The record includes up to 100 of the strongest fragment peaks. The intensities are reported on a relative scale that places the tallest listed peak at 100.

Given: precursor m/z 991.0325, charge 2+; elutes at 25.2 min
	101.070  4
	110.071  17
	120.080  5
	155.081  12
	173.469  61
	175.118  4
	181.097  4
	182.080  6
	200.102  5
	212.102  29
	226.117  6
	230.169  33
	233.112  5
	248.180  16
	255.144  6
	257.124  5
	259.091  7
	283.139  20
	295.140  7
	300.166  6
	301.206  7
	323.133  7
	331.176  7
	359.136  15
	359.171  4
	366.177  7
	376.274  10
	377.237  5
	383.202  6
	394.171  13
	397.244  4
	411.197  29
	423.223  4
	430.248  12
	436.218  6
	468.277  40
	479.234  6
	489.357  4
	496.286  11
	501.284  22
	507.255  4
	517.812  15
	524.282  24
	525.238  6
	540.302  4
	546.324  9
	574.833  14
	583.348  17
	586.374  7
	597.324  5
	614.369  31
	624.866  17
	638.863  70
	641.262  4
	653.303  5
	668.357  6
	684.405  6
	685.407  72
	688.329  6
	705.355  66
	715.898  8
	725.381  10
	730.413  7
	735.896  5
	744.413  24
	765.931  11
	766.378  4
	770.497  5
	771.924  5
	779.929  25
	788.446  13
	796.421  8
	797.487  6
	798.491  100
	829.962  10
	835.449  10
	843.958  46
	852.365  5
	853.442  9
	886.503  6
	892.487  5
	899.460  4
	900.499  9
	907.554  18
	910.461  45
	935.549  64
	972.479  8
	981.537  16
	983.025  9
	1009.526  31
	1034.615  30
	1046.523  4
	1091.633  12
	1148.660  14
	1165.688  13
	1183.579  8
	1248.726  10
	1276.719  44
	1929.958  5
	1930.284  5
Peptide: [+229.1629]-AEAIALHVGGQPGGAQLY
How sure: very strong
Mods: a TMT 6/10/11-plex tag on the N-terminus | Elemental formula: C86[13C]4H142N23[15N]O26 | Error: -6.4 ppm | Share of listed intensity explained: 62% | Bonds covered: 16 of 17 | From protein: lytic cellulose monooxygenase (C4-dehydrogenating) (CTHT_0022130, G0S408) | Residues: 172-189 | Organism: Chaetomium thermophilum | Residues the ladder does not order: P12-G13
What each peak is:
immonium Q: 101.070
immonium H: 110.071
internal PG: 155.081
y1: 182.080
internal AQ: 200.102
internal PGG: 212.102
internal QP: 226.117
cleaved tag: 230.169
internal GAQ: 257.124
internal GQP: 283.139
b1: 301.206
internal PGGAQ: 411.197
y3: 423.223
b2: 430.248
b3: 501.284
internal PGGAQL: 524.282
b9(2+): 546.324
b10(2+): 574.833
a4: 586.374
b4: 614.369
b11(2+): 638.863
b5: 685.407
y7-NH3: 688.329
y7: 705.355
b13(2+): 715.898
b14-NH3(2+): 735.896
b14(2+): 744.413
a6: 770.497
b15(2+): 779.929
b6: 798.491
b16-NH3(2+): 835.449
b16(2+): 843.958
b17(2+): 900.499
a7: 907.554
b7: 935.549
b8: 1034.615
y11: 1046.523
b9: 1091.633
b10: 1148.660
y12: 1183.579
a11: 1248.726
b11: 1276.719

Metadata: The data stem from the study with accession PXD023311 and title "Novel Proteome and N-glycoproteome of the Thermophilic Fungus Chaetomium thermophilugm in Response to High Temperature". organism=Thermochaetoides thermophila. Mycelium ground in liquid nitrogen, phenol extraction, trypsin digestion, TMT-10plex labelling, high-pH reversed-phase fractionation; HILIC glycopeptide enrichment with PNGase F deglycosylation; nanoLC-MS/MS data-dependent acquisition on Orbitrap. Experimental condition: strain: CGMCC 3.17990; material: mycelium; medium: CCM medium; time: 3 days growth; temperature: 30, 50 and 55 °C mixed in one TMT set; fraction: 6. Digestion: trypsin. The instrument was Q Exactive Plus, and the fragmentation method was HCD.